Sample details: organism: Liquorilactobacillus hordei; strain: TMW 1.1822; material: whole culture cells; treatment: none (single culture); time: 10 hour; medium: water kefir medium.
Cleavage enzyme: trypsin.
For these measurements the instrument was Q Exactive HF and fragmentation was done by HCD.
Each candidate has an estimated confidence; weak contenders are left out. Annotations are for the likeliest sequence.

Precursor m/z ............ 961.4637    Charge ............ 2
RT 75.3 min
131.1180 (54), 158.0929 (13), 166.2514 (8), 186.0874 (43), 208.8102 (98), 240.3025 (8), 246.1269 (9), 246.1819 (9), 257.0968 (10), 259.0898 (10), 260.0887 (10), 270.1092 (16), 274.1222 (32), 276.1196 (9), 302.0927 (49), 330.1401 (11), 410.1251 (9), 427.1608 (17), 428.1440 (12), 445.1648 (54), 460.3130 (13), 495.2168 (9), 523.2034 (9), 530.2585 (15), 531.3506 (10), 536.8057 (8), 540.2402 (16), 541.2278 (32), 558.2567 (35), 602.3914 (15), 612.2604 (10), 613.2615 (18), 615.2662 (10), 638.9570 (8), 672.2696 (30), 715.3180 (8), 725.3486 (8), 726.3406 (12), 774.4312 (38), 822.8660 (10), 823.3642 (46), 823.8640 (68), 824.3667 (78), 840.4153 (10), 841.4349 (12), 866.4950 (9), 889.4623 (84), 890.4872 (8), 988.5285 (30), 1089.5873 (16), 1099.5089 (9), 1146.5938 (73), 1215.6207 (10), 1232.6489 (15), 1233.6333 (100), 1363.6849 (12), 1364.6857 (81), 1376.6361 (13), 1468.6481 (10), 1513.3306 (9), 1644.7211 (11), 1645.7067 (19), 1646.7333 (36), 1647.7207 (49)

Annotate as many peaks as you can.
y2+ +VK at 246.18, y4+ +LT at 460.31, y5+ +A at 531.35, y6+ +A at 602.39, y8+ +GD at 774.43, y9+ +N[Deamidated] at 889.46, y10+ +V at 988.53, y11+ +T at 1089.59, y12+ +G at 1146.59, y13+ +S at 1233.63, y14+ +M at 1364.69, y17++ +SDI at 840.42, b2+ +NA at 186.09, b4+ +GS at 330.14, b5+ +D at 445.16, b6+ +I at 558.26, y13-H2O+ at 1215.62, b5-H2O+ at 427.16, b5-NH3+ at 428.14, b6-H2O+ at 540.24, b6-NH3+ at 541.23, b7-NH3+ at 672.27, a2+ at 158.09, a6+ at 530.26, int(GSD) at 260.09

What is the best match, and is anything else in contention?
NAGSDIMSGTVN[Deamidated]GDAALTVK - 99%